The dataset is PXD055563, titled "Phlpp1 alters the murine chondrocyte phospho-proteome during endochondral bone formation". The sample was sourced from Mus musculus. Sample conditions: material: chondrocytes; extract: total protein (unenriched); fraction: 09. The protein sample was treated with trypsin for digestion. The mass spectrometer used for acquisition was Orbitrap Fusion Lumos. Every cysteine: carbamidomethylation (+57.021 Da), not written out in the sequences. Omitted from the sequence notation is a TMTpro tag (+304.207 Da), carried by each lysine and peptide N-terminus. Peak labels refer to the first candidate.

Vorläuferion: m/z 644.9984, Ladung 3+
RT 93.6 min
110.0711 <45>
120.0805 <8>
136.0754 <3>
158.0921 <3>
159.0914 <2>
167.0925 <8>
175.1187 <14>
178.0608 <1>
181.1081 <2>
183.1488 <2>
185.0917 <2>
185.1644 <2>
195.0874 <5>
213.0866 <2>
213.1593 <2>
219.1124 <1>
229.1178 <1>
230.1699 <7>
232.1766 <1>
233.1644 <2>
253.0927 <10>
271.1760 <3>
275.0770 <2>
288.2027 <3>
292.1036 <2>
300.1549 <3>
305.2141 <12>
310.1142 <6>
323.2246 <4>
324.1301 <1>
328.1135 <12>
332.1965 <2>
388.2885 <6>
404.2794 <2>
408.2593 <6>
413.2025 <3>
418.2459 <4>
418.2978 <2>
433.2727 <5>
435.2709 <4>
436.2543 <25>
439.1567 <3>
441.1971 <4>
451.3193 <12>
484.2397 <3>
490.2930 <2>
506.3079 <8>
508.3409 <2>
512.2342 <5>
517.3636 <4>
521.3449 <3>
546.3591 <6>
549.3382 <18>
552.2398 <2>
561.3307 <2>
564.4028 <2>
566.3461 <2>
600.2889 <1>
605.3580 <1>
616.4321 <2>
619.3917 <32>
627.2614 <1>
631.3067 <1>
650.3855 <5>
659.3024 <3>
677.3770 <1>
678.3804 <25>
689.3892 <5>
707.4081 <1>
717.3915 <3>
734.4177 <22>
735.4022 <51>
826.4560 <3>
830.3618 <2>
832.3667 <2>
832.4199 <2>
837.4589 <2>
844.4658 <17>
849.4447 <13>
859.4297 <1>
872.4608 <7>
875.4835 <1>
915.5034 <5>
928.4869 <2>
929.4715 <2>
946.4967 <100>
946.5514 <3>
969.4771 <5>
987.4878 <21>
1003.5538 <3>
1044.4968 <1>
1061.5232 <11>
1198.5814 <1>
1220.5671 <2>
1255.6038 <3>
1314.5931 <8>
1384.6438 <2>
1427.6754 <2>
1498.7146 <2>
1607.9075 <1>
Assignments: 175.1187 -> y1 | 288.2027 -> y2 | 435.2709 -> y3 | 506.3079 -> y4 | 619.3917 -> y5 | 734.4177 -> y6 | 849.4447 -> y7 | 946.4967 -> y8 | 1061.5232 -> y9 | 1198.5814 -> y10 | 1255.6038 -> y11 | 1384.6438 -> y12 | 436.2543 -> b1 | 549.3382 -> b2 | 678.3804 -> b3 | 735.4022 -> b4 | 872.4608 -> b5 | 987.4878 -> b6 | 600.2889 -> b8^2 | 1314.5931 -> b9 | 1427.6754 -> b10 | 1498.7146 -> b11 | 158.0921 -> y1-NH3 | 271.1760 -> y2-NH3 | 418.2459 -> y3-NH3 | 832.4199 -> y7-NH3 | 928.4869 -> y8-H2O | 929.4715 -> y8-NH3 | 1044.4968 -> y9-NH3 | 717.3915 -> b4-H2O | 969.4771 -> b6-H2O | 408.2593 -> a1 | 521.3449 -> a2 | 650.3855 -> a3 | 707.4081 -> a4 | 844.4658 -> a5 | 167.0925 -> internal GH-CO | 185.0917 -> internal DP-CO | 195.0874 -> internal GH | 213.0866 -> internal DP | 219.1124 -> internal AF | 229.1178 -> internal DL | 253.0927 -> internal HD | 300.1549 -> internal LEG | 310.1142 -> internal GHD | 324.1301 -> internal EGH | 328.1135 -> internal DPD | 332.1965 -> internal LAF | 439.1567 -> internal EGHD | 441.1971 -> internal PDDL | 512.2342 -> internal PDDLA | 659.3024 -> internal PDDLAF | 110.0711 -> imm(H) | 120.0805 -> imm(F) | 305.2141 -> tag ion
Candidates, best first: {"MLEGHDPDDLAFLR": "99%"}
PTMs: only the fixed ones; Theoretical neutral mass: 1931.9736 Da; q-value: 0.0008; Source protein: Mannosyl-oligosaccharide glucosidase (Mogs, Q80UM7); Residues: 519-532; Protein's organism: Mus musculus; Stretches of unproven order: none